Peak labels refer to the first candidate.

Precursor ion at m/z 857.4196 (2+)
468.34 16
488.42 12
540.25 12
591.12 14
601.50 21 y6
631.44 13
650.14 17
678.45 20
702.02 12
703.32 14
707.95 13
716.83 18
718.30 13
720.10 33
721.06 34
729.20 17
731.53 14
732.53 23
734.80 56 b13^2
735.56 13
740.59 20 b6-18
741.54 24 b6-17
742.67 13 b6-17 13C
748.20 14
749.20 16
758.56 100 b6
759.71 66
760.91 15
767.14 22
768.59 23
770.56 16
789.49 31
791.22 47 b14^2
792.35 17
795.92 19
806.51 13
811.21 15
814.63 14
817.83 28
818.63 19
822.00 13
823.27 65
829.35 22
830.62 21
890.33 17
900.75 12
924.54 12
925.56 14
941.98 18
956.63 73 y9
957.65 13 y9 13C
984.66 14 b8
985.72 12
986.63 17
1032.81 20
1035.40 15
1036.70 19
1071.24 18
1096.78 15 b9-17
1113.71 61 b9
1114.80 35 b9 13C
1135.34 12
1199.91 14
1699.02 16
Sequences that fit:
* LVREPYPEEPADALD (prob. 0.90)
Formula: C76H116N18O27
Theoretical neutral mass: 1712.8257 Da
Intensity explained: 34%
Backbone bonds with an ion: 5 of 14
Protein: Sulfatase-like hydrolase/transferase (JK351_03160, A0A8T5BVP3)
Protein's organism: Haloferax volcanii
Order not fixed by the main ion series: L1-Y6, P7-E8, P10-A13

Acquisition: Source organism: Haloferax volcanii. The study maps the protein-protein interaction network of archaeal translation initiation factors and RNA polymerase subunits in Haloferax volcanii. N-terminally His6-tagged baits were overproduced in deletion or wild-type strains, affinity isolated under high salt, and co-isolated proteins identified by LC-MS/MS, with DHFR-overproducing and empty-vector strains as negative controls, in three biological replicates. Recorded for this sample: material: cytoplasmic extract, nickel affinity eluate; extract: His6-tag co-affinity isolation, tryptic digest. Cleavage enzyme: trypsin. Recorded with CID fragmentation (instrument: LTQ Orbitrap Velos). Low-resolution MS/MS; allow 0.5 m/z on fragment masses.